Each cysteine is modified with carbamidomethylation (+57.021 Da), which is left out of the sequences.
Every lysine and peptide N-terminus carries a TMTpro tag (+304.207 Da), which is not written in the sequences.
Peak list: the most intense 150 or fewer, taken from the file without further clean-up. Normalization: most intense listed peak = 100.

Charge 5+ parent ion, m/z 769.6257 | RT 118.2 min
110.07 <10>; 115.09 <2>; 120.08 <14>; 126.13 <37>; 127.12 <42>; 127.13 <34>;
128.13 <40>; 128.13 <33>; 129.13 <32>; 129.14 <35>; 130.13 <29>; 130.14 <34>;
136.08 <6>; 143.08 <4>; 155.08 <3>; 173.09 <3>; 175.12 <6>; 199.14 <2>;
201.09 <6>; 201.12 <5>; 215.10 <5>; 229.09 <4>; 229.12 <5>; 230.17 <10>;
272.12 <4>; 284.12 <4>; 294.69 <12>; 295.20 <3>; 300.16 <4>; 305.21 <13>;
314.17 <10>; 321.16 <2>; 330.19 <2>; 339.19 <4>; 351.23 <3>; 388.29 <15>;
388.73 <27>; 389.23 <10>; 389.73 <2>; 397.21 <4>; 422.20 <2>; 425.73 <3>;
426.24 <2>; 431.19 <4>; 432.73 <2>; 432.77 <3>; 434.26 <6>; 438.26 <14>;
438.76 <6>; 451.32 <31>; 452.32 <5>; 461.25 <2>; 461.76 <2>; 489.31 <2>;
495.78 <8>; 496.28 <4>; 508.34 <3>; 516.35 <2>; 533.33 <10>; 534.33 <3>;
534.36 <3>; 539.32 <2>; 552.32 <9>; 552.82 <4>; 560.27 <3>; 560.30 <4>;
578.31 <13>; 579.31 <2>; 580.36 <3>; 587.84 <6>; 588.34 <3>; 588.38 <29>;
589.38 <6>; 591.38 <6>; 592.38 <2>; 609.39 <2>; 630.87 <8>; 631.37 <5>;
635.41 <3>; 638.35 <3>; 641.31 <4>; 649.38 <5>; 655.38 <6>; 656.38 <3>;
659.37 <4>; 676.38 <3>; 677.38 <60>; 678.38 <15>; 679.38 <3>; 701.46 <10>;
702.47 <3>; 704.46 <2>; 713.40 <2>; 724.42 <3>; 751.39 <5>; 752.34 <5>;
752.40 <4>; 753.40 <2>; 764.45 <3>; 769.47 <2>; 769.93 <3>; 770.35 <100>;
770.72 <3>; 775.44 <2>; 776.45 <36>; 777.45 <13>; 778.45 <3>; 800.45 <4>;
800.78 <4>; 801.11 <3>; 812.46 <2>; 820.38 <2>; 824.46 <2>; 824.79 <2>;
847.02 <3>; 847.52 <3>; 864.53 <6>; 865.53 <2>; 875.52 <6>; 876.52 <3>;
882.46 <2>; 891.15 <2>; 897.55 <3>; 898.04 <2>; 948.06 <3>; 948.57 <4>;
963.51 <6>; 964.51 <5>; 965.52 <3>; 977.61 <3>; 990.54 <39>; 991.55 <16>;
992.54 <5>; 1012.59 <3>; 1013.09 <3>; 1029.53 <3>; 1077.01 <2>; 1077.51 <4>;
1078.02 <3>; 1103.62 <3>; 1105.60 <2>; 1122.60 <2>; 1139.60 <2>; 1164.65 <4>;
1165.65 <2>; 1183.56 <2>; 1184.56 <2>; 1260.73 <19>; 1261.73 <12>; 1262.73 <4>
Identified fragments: y1+ +K at 451.32, y2+ +H at 588.38, y2++ at 294.69, y3+ +I at 701.46, y3++ at 351.23, y4+ +Y at 864.53, y4++ at 432.77, y5+ +L at 977.61, y5++ at 489.31, y8+ +PGE at 1260.73, y8++ at 630.87, y9++ +K at 847.02, y10++ +T at 897.55, y11++ +T at 948.06, y12++ +E at 1012.59, y13+++ +F at 724.42, y16+++ +GGN at 800.45, b1+ +E at 434.26, b3+ +GS at 578.31, b4+ +V at 677.38, b5+ +V at 776.45, b6+ +V at 875.52, b7+ +D at 990.54, b8+ +L at 1103.62, b3-H2O+ at 560.30, b4-H2O+ at 659.37, a4+ at 649.38, a6+ at 847.52, internal AA-CO at 115.09, internal AA at 143.08, internal PG at 155.08, internal AE-CO at 173.09, internal VV at 199.14, internal AE at 201.09, internal DL-CO at 201.12, internal VD at 215.10, internal GGN at 229.09, internal DL at 229.12, internal AAE at 272.12, internal PGE at 284.12, internal DLA at 300.16, internal VVD at 314.17, internal PGEL at 397.21, internal TK-H2O at 516.35, internal TK at 534.36, internal PGELY at 560.27, internal TTK at 635.41, internal ETTK at 764.45, imm. H at 110.07, imm. F at 120.08, imm. Y at 136.08, whole tag at 305.21, tag reporter at 126.13, tag reporter at 127.12, tag reporter at 127.13, tag reporter at 128.13, tag reporter at 128.13, tag reporter at 129.13, tag reporter at 129.14, tag reporter at 130.13, tag reporter at 130.14, y2++ 13C at 295.20, y1+ 13C at 452.32, b3+ 13C at 579.31, y2+ 13C at 589.38, y8++ 13C at 631.37, b4+ 13C at 678.38, b4+ 13C2 at 679.38, y3+ 13C at 702.47, b5+ 13C at 777.45, b5+ 13C2 at 778.45, y16+++ 13C at 800.78, y16+++ 13C2 at 801.11, y4+ 13C at 865.53, b6+ 13C at 876.52, y10++ 13C at 898.04, y11++ 13C at 948.57, b7+ 13C at 991.55, b7+ 13C2 at 992.54, y12++ 13C at 1013.09, y8+ 13C at 1261.73, y8+ 13C2 at 1262.73
Proposed peptides: {"EGSVVVDLAAEAGGNFETTKPGELYIHK": "99%"}
PTMs: only the fixed ones
Molecular formula: C154[13C]21H278N36[15N]6O53
Matched intensity: 69%
Cleavages seen: 19 of 27
Species: Homo sapiens
Neutral mass: 3843.092 Da

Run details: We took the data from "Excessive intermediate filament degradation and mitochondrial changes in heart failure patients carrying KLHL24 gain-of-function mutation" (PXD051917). The sample originates from Homo sapiens. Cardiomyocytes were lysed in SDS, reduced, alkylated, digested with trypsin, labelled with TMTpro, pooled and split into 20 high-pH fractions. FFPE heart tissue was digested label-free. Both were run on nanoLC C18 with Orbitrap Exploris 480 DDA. The digest was prepared with trypsin. These are HCD spectra acquired on Orbitrap Exploris 480.